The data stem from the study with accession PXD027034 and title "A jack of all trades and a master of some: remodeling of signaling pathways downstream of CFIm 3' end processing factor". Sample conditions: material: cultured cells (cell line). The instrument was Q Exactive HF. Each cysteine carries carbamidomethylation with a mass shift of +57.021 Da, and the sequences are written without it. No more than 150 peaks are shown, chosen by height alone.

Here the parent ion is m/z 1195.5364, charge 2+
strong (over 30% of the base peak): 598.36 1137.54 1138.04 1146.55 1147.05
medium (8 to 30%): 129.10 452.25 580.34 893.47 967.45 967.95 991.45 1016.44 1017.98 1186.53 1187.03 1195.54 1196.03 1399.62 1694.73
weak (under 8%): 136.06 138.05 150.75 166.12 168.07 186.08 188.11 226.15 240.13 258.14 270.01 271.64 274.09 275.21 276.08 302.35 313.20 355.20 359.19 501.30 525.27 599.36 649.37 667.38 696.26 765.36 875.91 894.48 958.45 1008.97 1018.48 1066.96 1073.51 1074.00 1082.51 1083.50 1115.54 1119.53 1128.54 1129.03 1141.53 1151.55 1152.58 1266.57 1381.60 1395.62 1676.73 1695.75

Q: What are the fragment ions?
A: 1146.55 parent-H3PO4++, 1147.05 parent-H3PO4++ 13C, 598.36 y5, 967.45 y17-H3PO4++, 1195.54 parent++, 1187.03 parent-H2O++ 13C, 1186.53 parent-H2O++, 1196.03 parent++ 13C, 129.10 y1-H2O, 893.47 y8-H3PO4, 1017.98 y18-H3PO4++, 991.45 y8, 1694.73 b15-H3PO4, 1399.62 b12, 967.95 y17-H3PO4++ 13C, 452.25 PPEK internal, 580.34 y5-H2O, 1016.44 y17++, 599.36 y5 13C, 1381.60 b12-H2O, 1695.75 b15-H3PO4 13C, 1066.96 y18++, 1141.53 b10, 240.13 b2-H2O, 1073.51 b19-H3PO4++, 1151.55 y10-H3PO4, 1074.00 b19-H3PO4++ 13C, 525.27 b5-H2O, 501.30 y4, 258.14 b2, 894.48 y8-H3PO4 13C, 1018.48 y18-H3PO4++ 13C, 1266.57 y11-H3PO4, 667.38 y6-H3PO4, 226.15 PK internal, 1395.62 y12-H3PO4, 765.36 y6, 355.20 PKE internal, 359.19 b3, 275.21 y2

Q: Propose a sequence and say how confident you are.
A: EKTPSPKEEDEEPES(+79.97)PPEKK, probability 0.99